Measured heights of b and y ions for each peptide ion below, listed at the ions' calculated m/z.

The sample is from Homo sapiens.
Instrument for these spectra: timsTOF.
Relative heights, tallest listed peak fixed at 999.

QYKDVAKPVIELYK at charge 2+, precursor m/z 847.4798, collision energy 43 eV
423.260 [804] (y3),
535.251 [714] (b4),
552.303 [700] (y4),
634.320 [960] (b5),
705.357 [415] (b6),
833.452 [843] (b7),
861.508 [986] (y7),
930.504 [571] (b8),
989.603 [999] (y8),
1271.699 [156] (b11),
1274.735 [714] (y11)

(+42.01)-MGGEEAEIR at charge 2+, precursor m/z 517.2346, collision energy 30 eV
231.080 [999] (b2),
288.203 [425] (y2),
417.246 [595] (y3),
488.283 [436] (y4),
617.224 [117] (b6),
617.325 [388] (y5),
746.266 [335] (b7),
746.368 [266] (y6),
803.389 [425] (y7),
860.411 [144] (y8)

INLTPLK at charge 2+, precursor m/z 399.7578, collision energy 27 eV
228.134 [255] (b2),
260.197 [408] (y2),
341.218 [339] (b3),
357.250 [378] (y3),
458.297 [545] (y4),
571.381 [378] (y5),
685.424 [999] (y6)

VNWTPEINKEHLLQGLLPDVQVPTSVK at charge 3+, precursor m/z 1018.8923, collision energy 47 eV
400.198 [651] (b3),
501.246 [893] (b4),
531.314 [409] (y5),
535.298 [848] (y10²⁺),
630.382 [303] (y6),
674.836 [447] (b11²⁺),
758.441 [348] (y7),
787.920 [394] (b13²⁺),
840.425 [568] (b7),
851.949 [469] (b14²⁺),
857.509 [749] (y8),
880.460 [583] (b15²⁺),
922.536 [220] (y17²⁺),
937.002 [999] (b16²⁺),
954.468 [689] (b8),
993.544 [613] (b17²⁺),
1069.589 [560] (y10),
1182.673 [409] (y11),
1277.716 [818] (y23²⁺),
1295.757 [605] (y12),
1328.239 [363] (y24²⁺)

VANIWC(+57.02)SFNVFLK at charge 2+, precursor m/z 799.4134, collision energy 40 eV
285.156 [740] (b3),
407.265 [729] (y3),
584.319 [999] (b5),
620.377 [635] (y5),
767.445 [376] (y6),
854.477 [447] (y7),
1014.508 [717] (y8),
1200.587 [964] (y9),
1313.671 [235] (y10)

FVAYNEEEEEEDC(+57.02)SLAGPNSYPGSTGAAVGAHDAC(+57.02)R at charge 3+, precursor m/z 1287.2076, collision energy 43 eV
318.181 [849] (b3),
406.187 [909] (y3),
521.214 [130] (y4),
542.751 [999] (y11²⁺),
713.828 [609] (y15²⁺),
724.330 [270] (b6),
729.310 [979] (y6),
786.331 [410] (y7),
885.400 [470] (y8),
944.424 [749] (y19²⁺),
972.935 [270] (y20²⁺),
1310.561 [719] (y26²⁺),
1426.649 [390] (y15)

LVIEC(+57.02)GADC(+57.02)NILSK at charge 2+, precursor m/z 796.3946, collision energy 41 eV
213.160 [999] (b2),
326.244 [107] (b3),
347.229 [586] (y3),
455.286 [553] (b4),
574.356 [272] (y5),
615.317 [186] (b5),
734.387 [433] (y6),
743.376 [41] (b7),
849.413 [347] (y7),
920.451 [219] (y8),
977.472 [202] (y9),
1132.476 [198] (b10),
1137.503 [264] (y10),
1266.545 [45] (y11)

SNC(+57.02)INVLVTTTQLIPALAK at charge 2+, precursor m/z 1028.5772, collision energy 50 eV
499.324 [785] (y5),
589.240 [119] (b5),
612.408 [999] (y6),
688.308 [476] (b6),
1156.694 [488] (y11),
1255.762 [131] (y12),
1581.957 [571] (y15)

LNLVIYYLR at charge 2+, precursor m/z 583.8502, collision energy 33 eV
341.218 [518] (b3),
451.266 [999] (y3),
614.330 [528] (y4),
727.414 [413] (y5),
826.482 [356] (y6),
939.566 [241] (y7),
1053.609 [282] (y8)

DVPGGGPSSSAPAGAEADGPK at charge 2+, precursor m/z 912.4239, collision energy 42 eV
301.187 [999] (y3),
416.214 [483] (y4),
487.251 [505] (y5),
744.352 [601] (y8),
754.337 [279] (b9),
815.389 [301] (y9),
841.369 [311] (b10),
912.406 [483] (b11),
912.442 [258] (y10),
1009.458 [870] (b12),
1070.511 [591] (y12),
1157.543 [505] (y13),
1208.554 [569] (b15)